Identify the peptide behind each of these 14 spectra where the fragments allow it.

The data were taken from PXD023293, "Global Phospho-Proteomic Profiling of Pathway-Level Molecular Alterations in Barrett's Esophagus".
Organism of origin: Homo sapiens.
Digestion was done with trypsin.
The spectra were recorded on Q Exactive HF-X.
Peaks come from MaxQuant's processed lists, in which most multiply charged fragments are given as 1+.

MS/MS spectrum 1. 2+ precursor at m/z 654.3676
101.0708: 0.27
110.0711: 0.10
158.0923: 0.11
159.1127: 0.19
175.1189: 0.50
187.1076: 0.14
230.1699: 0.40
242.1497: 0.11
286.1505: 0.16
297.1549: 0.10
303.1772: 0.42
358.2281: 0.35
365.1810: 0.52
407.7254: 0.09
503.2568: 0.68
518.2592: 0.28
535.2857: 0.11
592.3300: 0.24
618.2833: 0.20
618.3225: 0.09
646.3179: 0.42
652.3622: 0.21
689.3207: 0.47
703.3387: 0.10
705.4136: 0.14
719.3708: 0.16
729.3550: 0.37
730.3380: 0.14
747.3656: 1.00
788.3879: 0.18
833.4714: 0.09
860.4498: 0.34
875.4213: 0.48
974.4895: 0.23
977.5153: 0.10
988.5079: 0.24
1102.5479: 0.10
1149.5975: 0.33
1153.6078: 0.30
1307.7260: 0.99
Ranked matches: {"(tmt)-TFNIQSVNR": "fairly high, 90%"}
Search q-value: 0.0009 | Organism: Homo sapiens | Measured neutral mass: 1306.721 Da
Fragment annotation:
  1307.73 precursor
  175.12 y1
  230.17 tag ion
  101.07 imm(Q)
  592.33 b3
  705.41 b4
  158.09 y1-NH3
  977.52 y8
  833.47 b5

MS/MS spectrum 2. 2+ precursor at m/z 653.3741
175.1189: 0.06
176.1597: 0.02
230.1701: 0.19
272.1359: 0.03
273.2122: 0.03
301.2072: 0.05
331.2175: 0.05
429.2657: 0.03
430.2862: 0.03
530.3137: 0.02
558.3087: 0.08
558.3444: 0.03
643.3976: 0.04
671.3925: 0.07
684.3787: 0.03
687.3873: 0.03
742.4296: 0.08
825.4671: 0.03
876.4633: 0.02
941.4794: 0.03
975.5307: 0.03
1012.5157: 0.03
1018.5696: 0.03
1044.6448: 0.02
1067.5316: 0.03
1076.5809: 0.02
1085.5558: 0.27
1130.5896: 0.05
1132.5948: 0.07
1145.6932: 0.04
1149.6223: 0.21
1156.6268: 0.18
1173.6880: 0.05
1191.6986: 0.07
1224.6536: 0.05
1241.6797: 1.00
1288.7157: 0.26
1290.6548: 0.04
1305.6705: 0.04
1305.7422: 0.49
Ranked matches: {"(tmt)-TVQEK(tmt)EN": "fairly high, 90%"}
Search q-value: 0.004 | Organism: Homo sapiens | Measured neutral mass: 1304.734 Da
Fragment annotation:
  1305.74 precursor
  230.17 tag ion
  1173.69 b6
  331.22 b1
  1145.69 a6
  687.39 b4
  430.29 b2
  975.53 y6
  558.34 b3
  876.46 y5
  1044.64 b5

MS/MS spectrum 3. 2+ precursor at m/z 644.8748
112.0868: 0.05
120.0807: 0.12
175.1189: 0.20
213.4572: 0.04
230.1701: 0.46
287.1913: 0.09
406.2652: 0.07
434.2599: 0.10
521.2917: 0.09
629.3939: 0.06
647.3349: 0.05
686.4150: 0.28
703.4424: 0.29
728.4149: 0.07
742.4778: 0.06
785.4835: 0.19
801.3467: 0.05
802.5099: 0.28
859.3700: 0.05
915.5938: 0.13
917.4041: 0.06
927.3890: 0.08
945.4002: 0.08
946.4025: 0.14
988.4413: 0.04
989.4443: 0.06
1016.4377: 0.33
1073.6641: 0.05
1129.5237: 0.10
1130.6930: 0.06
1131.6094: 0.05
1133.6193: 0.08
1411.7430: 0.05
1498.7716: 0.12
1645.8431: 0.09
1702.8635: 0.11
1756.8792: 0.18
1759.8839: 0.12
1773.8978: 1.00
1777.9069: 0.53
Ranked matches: {"(tmt)-LNEAAVTVSR": "low, 60%", "(tmt)-GVSRGGSRGAR": "very low, 20%", "other": "very low, 20%"}
The fragments do not clearly separate these candidates.
Measured neutral mass: 1287.735 Da
Fragment annotation under the best match:
  230.17 tag ion
  175.12 y1
  728.41 b5
  112.09 imm(R-NH3)

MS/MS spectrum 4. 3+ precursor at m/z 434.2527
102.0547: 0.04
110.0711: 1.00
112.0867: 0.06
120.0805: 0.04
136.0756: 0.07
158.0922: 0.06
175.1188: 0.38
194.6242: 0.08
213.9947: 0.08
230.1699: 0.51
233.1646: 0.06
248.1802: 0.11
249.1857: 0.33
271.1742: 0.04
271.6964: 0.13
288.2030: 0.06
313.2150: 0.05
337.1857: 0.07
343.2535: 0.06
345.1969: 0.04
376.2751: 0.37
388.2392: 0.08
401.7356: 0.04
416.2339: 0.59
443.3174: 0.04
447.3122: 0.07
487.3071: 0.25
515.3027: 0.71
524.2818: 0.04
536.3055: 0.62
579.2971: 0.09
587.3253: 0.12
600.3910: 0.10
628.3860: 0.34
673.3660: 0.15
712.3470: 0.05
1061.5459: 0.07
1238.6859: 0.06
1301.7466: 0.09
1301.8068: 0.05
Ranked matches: {"(tmt)-GEVIHC(cam)K(tmt)": "high, 98%"}
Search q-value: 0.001 | Organism: Homo sapiens | Measured neutral mass: 1299.736 Da
Fragment annotation:
  110.07 imm(H)
  515.30 b3
  536.31 y2
  416.23 b2
  230.17 tag ion
  376.28 y1
  628.39 b4
  487.31 a3
  673.37 y3
  600.39 a4
  388.24 a2
  337.19 y3++
  102.05 imm(E)

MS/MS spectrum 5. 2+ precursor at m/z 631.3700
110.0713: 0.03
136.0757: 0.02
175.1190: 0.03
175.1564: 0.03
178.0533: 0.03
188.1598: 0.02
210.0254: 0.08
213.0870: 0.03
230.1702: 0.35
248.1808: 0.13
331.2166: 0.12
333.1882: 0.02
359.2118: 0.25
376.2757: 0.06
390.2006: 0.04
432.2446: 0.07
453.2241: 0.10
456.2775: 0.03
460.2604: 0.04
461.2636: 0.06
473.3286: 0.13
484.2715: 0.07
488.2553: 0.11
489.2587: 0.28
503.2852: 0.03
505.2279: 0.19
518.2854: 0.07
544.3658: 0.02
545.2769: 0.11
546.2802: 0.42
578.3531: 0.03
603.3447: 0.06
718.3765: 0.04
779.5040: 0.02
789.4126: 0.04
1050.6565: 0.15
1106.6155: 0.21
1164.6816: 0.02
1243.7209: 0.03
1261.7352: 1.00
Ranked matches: {"(tmt)-MAAQSAPK(tmt)": "fairly high, 90%"}
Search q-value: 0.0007 | Organism: Homo sapiens | Measured neutral mass: 1260.725 Da
Fragment annotation:
  1261.74 precursor
  230.17 tag ion
  473.33 y2
  432.24 b2
  376.28 y1
  789.41 b6
  718.38 b5
  503.29 b3
  544.37 y3

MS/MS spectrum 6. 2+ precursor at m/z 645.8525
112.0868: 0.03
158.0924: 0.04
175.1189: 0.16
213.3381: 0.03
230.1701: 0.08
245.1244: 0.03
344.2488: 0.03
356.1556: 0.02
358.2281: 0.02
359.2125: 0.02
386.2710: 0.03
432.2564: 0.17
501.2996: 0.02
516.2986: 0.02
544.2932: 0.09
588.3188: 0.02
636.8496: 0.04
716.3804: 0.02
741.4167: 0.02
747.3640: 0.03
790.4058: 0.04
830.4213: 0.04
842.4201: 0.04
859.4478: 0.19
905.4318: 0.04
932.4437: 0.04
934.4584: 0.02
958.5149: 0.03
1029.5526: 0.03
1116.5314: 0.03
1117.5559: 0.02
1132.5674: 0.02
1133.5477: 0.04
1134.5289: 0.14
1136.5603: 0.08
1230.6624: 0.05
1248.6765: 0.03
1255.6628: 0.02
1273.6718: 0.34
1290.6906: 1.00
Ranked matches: {"(tmt)-RDAATDVASR": "high, 99%"}
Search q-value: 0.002 | Organism: Homo sapiens | Measured neutral mass: 1289.690 Da
Fragment annotation:
  1290.69 precursor
  859.45 b6
  432.26 y4
  175.12 y1
  230.17 tag ion
  905.43 y9
  636.85 precursor-H2O++
  790.41 y8
  158.09 y1-NH3
  842.42 b6-NH3
  1029.55 b8
  245.12 y2-NH3
  112.09 imm(R-NH3)
  386.27 b1
  958.51 b7
  501.30 b2

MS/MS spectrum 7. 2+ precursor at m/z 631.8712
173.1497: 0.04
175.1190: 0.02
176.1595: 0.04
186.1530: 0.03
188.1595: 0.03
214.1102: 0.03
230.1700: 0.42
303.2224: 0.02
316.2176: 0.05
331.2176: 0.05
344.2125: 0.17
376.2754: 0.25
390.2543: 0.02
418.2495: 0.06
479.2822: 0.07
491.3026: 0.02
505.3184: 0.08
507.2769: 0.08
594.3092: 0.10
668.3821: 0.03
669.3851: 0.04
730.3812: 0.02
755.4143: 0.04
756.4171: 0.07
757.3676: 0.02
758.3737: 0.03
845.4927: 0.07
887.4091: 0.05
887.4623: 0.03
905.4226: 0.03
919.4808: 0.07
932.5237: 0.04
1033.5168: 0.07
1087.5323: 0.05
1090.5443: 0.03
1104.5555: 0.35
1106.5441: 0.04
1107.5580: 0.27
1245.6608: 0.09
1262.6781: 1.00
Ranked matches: {"(tmt)-TSPGSLDK(tmt)": "fairly high, 90%"}
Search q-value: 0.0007 | Organism: Homo sapiens | Measured neutral mass: 1261.728 Da
Fragment annotation:
  230.17 tag ion
  376.28 y1
  845.49 y6
  418.25 b2
  331.22 b1
  932.52 y7
  887.46 b7
  390.25 a2
  303.22 a1
  491.30 y2

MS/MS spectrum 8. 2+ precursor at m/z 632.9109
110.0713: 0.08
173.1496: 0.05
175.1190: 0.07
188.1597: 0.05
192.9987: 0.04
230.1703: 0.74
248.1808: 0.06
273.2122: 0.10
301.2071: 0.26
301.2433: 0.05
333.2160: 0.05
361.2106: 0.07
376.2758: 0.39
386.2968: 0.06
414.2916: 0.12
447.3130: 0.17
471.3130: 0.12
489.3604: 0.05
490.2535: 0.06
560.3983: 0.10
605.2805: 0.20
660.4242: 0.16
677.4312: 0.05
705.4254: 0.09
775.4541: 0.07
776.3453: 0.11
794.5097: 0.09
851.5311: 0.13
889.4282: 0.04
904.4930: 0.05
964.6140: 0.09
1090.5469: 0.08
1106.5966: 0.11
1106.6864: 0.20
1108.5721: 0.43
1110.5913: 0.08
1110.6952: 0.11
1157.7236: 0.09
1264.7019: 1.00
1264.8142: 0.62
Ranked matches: {"(tmt)-AIGPHLAK(tmt)": "high, 99%"}
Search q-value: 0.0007 | Organism: Homo sapiens | Measured neutral mass: 1263.807 Da
Fragment annotation:
  230.17 tag ion
  1264.81 precursor
  376.28 y1
  301.21 b1
  447.31 y2
  851.53 y6
  471.31 b3
  414.29 b2
  560.40 y3
  273.21 a1
  794.51 y5
  964.61 y7
  705.43 b5
  110.07 imm(H)
  386.30 a2
  677.43 a5

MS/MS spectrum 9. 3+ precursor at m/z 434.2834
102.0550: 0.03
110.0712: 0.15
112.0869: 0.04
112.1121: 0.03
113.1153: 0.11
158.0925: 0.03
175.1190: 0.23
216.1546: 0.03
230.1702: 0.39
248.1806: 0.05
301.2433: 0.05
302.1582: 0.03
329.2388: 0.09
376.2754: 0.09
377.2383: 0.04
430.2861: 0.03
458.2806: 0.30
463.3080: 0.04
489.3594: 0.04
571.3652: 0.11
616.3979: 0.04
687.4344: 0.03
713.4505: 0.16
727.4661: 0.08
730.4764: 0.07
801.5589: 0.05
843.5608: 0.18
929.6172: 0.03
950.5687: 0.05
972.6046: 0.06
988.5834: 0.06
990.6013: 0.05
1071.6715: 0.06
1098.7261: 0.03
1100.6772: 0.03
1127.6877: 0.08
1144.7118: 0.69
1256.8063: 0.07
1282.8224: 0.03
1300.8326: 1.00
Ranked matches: {"(tmt)-VELPTK(tmt)R": "high, 98%"}
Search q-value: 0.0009 | Organism: Homo sapiens | Measured neutral mass: 1299.828 Da
Fragment annotation:
  1300.83 precursor
  230.17 tag ion
  458.28 b2
  175.12 y1
  843.56 y5
  713.45 y4-NH3
  571.37 b3
  329.24 b1
  730.48 y4
  972.60 y6
  301.24 a1
  616.40 y3-NH3
  112.09 imm(R-NH3)
  158.09 y1-NH3
  430.29 a2
  102.06 imm(E)

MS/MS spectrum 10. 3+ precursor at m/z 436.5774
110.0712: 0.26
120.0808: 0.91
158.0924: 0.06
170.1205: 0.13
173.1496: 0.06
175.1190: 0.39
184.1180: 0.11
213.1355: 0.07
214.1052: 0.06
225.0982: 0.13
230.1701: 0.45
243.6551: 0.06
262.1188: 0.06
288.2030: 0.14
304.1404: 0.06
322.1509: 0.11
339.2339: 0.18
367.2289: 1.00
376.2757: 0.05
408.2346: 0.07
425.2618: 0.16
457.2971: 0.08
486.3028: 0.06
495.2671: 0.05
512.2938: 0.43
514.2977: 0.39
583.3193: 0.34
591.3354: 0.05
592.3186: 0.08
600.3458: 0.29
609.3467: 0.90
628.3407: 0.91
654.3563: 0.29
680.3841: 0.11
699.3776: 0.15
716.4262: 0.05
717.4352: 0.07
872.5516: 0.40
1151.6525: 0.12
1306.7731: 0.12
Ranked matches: {"(tmt)-HFNAPSHIR": "high, 99%"}
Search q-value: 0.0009 | Organism: Homo sapiens | Measured neutral mass: 1306.710 Da
Fragment annotation:
  367.23 b1
  628.34 b3
  120.08 imm(F)
  609.35 y5
  230.17 tag ion
  512.29 y4
  175.12 y1
  514.30 b2
  600.35 a3
  110.07 imm(H)
  339.23 a1
  425.26 y3
  699.38 b4
  288.20 y2
  225.10 internal SH
  184.12 b1++
  680.38 y6
  322.15 internal PSH
  592.32 y5-NH3
  408.23 y3-NH3
  213.14 y3++
  304.14 internal PSH-H2O
  262.12 internal FN
  158.09 y1-NH3
  486.30 a2
  591.34 y5-H2O
  495.27 y4-NH3

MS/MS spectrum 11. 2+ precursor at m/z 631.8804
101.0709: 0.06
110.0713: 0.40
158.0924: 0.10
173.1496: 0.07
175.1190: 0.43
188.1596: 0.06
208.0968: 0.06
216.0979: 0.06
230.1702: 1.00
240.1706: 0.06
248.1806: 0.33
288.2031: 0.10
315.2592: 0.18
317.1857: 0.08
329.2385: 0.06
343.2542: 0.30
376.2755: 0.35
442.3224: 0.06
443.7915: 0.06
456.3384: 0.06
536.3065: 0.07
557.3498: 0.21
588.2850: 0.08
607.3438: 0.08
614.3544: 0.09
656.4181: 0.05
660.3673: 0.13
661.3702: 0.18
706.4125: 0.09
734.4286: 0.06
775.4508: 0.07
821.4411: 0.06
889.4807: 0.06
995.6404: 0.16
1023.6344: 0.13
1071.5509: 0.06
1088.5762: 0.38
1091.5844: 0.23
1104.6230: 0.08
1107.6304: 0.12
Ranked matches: {"(tmt)-LVDVAC(cam)K(tmt)": "high, 99%"}
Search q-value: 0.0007 | Measured neutral mass: 1261.746 Da
Fragment annotation:
  230.17 tag ion
  376.28 y1
  343.25 b1
  557.35 b3
  315.26 a1
  706.41 y4
  607.34 y3
  536.31 y2
  442.32 b2
  821.44 y5
  656.42 b4

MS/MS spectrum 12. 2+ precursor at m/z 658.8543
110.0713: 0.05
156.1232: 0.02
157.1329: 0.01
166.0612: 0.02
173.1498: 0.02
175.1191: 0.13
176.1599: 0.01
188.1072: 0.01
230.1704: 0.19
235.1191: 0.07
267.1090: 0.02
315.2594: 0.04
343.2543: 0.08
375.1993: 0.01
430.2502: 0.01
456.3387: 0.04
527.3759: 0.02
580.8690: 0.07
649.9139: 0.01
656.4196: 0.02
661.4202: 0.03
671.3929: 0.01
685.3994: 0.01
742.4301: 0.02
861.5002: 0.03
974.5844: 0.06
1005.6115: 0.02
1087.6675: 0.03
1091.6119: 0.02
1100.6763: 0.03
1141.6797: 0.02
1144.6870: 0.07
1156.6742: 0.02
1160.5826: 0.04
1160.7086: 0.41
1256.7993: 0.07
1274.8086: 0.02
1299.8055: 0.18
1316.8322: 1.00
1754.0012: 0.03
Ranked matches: {"(tmt)-AEQLAAEAER": "fairly high, 90%"}
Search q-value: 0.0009 | Organism: Homo sapiens | Measured neutral mass: 1315.694 Da
Fragment annotation:
  230.17 tag ion
  175.12 y1
  742.43 b5
  430.25 b2
  375.20 y3
  671.39 b4

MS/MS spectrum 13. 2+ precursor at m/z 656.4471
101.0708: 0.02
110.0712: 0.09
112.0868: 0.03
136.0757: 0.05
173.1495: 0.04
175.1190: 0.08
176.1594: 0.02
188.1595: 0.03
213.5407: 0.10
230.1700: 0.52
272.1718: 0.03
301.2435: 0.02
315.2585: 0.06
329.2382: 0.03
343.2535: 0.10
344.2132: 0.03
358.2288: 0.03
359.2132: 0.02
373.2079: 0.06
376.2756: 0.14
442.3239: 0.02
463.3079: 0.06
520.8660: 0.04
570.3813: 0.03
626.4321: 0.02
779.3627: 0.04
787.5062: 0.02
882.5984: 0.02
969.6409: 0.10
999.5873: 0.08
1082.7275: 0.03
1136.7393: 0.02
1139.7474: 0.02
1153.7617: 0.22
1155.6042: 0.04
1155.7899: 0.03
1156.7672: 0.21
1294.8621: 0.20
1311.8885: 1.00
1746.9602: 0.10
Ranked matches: {"(tmt)-IVQLK(tmt)PR": "fairly high, 90%"}
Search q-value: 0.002 | Measured neutral mass: 1310.880 Da
Fragment annotation:
  1311.89 precursor
  230.17 tag ion
  343.25 b1
  969.64 y6
  175.12 y1
  315.26 a1
  520.87 b5++
  272.17 y2
  570.38 b3
  112.09 imm(R-NH3)
  101.07 imm(Q)
  442.32 b2

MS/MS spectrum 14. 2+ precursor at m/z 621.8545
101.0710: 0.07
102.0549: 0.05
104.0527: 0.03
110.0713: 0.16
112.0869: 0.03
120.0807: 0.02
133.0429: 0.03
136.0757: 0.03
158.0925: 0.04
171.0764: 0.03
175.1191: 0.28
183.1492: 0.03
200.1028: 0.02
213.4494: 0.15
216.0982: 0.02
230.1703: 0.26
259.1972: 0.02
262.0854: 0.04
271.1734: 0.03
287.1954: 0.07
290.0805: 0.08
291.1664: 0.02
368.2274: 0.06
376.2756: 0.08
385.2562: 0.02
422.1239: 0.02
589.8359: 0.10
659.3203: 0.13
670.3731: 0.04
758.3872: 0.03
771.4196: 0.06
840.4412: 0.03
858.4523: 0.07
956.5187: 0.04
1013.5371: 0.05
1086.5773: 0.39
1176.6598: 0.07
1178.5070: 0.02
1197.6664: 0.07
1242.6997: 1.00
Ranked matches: {"(tmt)-GPSQATSPIR": "high, 99%"}
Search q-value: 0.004 | Organism: Homo sapiens | Measured neutral mass: 1241.694 Da
Fragment annotation:
  1242.70 precursor
  175.12 y1
  230.17 tag ion
  101.07 imm(Q)
  858.45 b7
  287.20 b1
  368.23 y3-NH3
  771.42 b6
  956.52 y9
  670.37 b5
  158.09 y1-NH3
  112.09 imm(R-NH3)
  271.17 y2-NH3
  840.44 b7-H2O
  385.26 y3
  259.20 a1